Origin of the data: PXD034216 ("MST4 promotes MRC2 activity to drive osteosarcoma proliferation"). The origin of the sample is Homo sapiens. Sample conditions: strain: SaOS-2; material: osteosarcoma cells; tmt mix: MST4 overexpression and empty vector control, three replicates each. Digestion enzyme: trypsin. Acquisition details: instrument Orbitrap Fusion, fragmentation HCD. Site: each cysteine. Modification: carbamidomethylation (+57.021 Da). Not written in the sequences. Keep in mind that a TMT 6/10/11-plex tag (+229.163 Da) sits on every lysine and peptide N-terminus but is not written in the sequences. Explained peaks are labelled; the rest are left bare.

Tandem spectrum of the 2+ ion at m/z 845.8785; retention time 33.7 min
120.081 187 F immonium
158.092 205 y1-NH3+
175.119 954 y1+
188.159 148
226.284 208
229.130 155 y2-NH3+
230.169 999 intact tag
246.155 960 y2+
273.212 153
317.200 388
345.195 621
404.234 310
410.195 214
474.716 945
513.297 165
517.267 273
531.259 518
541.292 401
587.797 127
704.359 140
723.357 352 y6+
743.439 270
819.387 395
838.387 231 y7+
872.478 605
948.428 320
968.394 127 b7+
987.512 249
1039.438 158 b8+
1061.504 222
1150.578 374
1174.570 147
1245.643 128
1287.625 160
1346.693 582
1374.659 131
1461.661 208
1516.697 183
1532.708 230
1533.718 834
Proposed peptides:
1) GACYGDDACFVAR	0.90
Chemical formula: C68[13C]4H108N19[15N]O23S2
Precursor error: -1.0 ppm
Intensity explained: 31%
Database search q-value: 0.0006
Protein: Protein phosphatase PTC7 homolog (PPTC7, Q8NI37)
Species: Homo sapiens
Measured neutral mass: 1689.742 Da